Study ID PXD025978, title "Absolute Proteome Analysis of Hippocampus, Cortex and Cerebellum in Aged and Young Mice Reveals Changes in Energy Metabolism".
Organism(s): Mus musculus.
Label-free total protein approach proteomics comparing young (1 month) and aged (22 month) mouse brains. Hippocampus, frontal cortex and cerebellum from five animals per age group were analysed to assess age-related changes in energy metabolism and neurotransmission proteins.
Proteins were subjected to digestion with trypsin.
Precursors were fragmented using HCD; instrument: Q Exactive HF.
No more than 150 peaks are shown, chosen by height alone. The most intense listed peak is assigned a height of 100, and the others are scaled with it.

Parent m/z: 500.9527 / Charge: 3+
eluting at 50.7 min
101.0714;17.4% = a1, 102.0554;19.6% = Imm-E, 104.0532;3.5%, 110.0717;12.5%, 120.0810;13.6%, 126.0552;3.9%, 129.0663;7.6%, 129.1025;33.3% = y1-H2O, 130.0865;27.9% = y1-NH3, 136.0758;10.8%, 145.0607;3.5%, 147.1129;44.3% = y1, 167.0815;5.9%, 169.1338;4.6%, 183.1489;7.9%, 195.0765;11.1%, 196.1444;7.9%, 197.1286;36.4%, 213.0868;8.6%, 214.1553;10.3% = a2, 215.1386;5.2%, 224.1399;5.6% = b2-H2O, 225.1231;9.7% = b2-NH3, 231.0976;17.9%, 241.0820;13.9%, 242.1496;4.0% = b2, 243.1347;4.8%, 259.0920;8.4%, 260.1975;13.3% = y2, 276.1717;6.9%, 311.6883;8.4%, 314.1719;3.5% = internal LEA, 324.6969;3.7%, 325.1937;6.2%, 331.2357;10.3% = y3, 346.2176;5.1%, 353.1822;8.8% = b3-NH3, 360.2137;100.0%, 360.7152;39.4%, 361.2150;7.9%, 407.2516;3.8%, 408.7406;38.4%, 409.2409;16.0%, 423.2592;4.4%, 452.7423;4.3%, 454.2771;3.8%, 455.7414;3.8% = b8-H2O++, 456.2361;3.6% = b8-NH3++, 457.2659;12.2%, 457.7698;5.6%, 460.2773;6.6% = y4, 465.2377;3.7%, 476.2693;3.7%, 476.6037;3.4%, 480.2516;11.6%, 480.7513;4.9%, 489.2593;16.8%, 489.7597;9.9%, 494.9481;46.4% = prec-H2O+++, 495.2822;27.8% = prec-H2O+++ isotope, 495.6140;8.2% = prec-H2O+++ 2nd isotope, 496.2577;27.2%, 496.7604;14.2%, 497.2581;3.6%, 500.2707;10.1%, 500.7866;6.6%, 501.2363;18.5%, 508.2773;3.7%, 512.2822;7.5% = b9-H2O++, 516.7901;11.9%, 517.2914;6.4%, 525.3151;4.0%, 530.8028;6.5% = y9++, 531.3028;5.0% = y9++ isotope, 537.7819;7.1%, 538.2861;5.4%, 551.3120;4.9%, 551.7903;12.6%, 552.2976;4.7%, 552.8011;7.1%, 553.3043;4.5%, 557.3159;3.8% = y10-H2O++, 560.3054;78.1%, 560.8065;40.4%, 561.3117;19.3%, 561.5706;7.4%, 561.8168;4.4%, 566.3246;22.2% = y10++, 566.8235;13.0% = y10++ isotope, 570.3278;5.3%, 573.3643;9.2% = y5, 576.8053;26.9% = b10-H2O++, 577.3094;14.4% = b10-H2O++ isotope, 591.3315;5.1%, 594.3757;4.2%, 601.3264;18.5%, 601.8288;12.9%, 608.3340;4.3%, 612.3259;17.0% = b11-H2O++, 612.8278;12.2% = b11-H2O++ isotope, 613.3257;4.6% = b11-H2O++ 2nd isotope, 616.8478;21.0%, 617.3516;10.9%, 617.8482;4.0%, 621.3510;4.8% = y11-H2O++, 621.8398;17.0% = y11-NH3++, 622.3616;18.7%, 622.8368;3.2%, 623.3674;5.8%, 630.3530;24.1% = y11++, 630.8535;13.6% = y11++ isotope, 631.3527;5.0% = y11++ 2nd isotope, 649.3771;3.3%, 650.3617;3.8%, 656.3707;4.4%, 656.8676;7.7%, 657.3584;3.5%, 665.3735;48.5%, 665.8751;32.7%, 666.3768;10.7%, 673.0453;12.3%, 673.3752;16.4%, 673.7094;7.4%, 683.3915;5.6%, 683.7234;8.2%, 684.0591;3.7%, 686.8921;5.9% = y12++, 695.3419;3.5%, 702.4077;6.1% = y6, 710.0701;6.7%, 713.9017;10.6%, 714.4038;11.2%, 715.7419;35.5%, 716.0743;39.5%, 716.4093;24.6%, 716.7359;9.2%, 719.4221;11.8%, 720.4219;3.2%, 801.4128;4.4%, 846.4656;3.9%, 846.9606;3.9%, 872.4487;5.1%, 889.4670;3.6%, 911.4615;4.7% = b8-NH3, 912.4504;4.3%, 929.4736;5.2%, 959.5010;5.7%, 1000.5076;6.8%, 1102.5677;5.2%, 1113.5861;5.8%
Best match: QLQARTTELEALK [99%]
Modified residues: none
Chemical formula: C64H113N19O22
Error: +3.7 ppm
Explained intensity: 29%
Bond coverage: 10 of 12
Precursor neutral mass: 1499.836 Da
Residues the ladder does not order: R5-T7